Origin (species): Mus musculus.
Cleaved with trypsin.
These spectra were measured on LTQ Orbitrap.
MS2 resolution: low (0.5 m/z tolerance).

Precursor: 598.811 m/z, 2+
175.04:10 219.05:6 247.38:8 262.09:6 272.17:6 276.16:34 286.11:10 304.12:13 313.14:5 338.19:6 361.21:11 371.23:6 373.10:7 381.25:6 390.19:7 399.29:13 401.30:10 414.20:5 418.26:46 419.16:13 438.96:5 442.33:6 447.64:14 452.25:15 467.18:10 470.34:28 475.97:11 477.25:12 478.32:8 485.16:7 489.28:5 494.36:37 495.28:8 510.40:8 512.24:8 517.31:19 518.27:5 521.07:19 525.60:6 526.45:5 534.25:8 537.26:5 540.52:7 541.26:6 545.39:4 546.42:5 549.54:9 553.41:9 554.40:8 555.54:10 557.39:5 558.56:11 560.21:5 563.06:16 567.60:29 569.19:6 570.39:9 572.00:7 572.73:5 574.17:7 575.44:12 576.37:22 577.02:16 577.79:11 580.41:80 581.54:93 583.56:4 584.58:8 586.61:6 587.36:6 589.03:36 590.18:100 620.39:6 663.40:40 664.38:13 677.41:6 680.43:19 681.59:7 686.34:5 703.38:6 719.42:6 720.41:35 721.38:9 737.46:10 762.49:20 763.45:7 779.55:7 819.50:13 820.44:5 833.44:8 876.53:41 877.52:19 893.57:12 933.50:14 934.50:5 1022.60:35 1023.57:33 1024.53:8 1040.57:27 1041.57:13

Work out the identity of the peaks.
175.04 y1, 494.36 y3, 680.43 y5, 779.55 y6, 893.57 y7, 1040.57 y8, 521.07 y8 2+, 304.12 b2, 418.26 b3, 517.31 b4, 703.38 b6, 1022.60 b8, 663.40 y5-NH3, 762.49 y6-NH3, 876.53 y7-NH3, 286.11 b2-H2O, 401.30 b3-NH3, 557.39 b5-NH3, 686.34 b6-NH3, 276.16 a2, 590.18 p-H2O 2+, 419.16 b3 M+1, 495.28 y3 M+1, 518.27 b4 M+1, 664.38 y5-NH3 M+1, 681.59 y5 M+1, 763.45 y6-NH3 M+1, 877.52 y7-NH3 M+1, 1041.57 y8 M+1

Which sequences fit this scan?
(cam)-VFNVGEYRR
Chance of being right: 0.85

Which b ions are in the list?
b2, b3, b4, b6 and b8.

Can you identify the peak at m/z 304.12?
The peak at m/z 304.12 comes from b2, that is, the first 2 residues (VF), charge 1+.

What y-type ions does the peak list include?
y1, y3, y5, y6, y7 and y8.